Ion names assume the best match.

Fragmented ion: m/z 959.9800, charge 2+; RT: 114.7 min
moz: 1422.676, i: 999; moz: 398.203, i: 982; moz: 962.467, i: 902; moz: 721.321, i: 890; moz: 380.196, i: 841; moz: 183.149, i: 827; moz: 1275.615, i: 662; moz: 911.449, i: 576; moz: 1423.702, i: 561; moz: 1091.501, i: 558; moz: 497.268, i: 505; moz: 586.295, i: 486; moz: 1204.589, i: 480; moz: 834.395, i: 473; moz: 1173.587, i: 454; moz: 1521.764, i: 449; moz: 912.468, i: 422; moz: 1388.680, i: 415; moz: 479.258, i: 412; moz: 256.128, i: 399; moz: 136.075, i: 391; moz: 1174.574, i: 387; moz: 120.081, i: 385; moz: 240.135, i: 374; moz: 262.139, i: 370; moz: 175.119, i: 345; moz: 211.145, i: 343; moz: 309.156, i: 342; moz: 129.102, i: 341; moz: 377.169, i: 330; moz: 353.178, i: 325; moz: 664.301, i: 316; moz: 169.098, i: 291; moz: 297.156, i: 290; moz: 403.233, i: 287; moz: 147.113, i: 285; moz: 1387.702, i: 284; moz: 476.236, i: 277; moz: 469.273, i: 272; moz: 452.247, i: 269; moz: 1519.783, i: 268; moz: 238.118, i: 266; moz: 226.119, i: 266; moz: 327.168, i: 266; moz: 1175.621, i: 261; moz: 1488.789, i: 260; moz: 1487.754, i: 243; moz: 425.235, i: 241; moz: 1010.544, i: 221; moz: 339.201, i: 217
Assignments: 147.113: y1; 262.139: y2; 377.169: y3; 476.236: y4; 664.301: y6; 721.321: y7; 834.395: y8; 962.467: y10; 1091.501: y11; 1204.589: y12; 1275.615: y13; 1422.676: y14; 1521.764: y15; 256.128: b3; 327.168: b4; 398.203: b5; 497.268: b6; 129.102: y1-H2O; 238.118: b3-H2O; 309.156: b4-H2O; 380.196: b5-H2O; 479.258: b6-H2O; 469.273: a6; 169.098: int(PA); 226.119: int(GPA); 240.135: int(PAA); 297.156: int(GPAA); 339.201: int(PAAV); 120.081: imm F
Matches:
* TGPAAVFALEGALGGMVDDK - 99%
Elemental formula: C84H135N21O28S
Calculated mass: 1917.9506 Da
Explained intensity: 63%
Cleavages seen: 15 of 19
From protein: Dysferlin (Dysf, A0A0G2K7B6)
Protein positions: 1137-1156
Protein's organism: Rattus norvegicus
Precursor neutral mass: 1917.945 Da

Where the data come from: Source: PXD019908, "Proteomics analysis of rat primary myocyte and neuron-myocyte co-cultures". Sample origin: Rattus norvegicus. Enzyme: trypsin. Note that the instrument was Q Exactive.